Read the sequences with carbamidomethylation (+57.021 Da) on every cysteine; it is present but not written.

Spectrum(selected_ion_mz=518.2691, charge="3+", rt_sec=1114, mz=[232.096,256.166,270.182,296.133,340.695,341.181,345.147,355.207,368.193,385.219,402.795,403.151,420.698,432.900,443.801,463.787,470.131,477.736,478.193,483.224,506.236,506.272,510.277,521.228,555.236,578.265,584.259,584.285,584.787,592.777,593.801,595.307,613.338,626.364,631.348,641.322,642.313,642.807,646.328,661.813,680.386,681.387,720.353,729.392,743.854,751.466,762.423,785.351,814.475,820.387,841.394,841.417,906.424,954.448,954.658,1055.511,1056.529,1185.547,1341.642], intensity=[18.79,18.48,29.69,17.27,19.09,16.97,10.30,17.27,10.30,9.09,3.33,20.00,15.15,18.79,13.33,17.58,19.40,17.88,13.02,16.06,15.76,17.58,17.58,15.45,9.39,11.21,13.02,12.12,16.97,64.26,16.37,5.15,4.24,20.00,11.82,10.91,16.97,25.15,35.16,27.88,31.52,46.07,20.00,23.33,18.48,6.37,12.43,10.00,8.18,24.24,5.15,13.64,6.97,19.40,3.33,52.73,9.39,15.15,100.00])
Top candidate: IVGVETGGCPHTAVR
How sure: fairly confident
Other candidates: none found
Modified residues: only the fixed ones; Theoretical neutral mass: 1551.7828 Da; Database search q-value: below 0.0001; Species: Brucella abortus; Residues the ladder does not order: V2-G3, G7-C9, P10-R15
Ions assigned:
mz,ion
256.166,internal-VGV
270.182,b3
340.695,y6^2
477.736,y9^2
506.272,internal-PHTAV
584.259,y11-17^2
592.777,y11^2
642.313,y12^2
661.813,y13-18^2
680.386,y6
720.353,y14^2
954.448,y9
1055.511,y10

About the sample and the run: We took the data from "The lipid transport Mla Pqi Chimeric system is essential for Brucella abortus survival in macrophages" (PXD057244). Sample from Brucella abortus. Recorded for this sample: material: cell lysate; extract: Strep-tag affinity pull-down of MpcA (MagStrep XT beads). Digestion was done with trypsin. Instrument = timsTOF Pro.